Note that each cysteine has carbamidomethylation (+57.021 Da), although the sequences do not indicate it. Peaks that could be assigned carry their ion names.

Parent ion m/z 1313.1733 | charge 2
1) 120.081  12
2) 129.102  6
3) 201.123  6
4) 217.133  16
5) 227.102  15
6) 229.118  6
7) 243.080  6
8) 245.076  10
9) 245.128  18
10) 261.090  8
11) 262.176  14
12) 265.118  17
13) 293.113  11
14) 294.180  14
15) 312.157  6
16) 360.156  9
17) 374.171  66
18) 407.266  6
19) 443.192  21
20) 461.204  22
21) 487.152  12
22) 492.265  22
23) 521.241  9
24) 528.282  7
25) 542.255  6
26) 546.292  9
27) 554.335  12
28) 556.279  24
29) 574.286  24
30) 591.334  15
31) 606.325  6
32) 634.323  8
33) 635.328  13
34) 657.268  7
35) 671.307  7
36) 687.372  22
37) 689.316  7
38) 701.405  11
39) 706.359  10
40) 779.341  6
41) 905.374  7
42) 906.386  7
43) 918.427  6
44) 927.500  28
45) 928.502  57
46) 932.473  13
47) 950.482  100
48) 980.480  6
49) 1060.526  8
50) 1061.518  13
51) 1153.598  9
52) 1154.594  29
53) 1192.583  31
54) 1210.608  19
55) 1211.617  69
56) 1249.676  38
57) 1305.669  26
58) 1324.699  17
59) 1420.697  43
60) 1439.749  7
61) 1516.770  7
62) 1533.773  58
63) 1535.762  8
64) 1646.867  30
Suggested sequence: unassigned
Precursor neutral mass: 2624.332 Da

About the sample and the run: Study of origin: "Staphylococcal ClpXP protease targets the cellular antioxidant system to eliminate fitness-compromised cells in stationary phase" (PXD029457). Source organism: Staphylococcus aureus. Enzymatic digestion was performed using trypsin. MS/MS acquired on Orbitrap Fusion Lumos.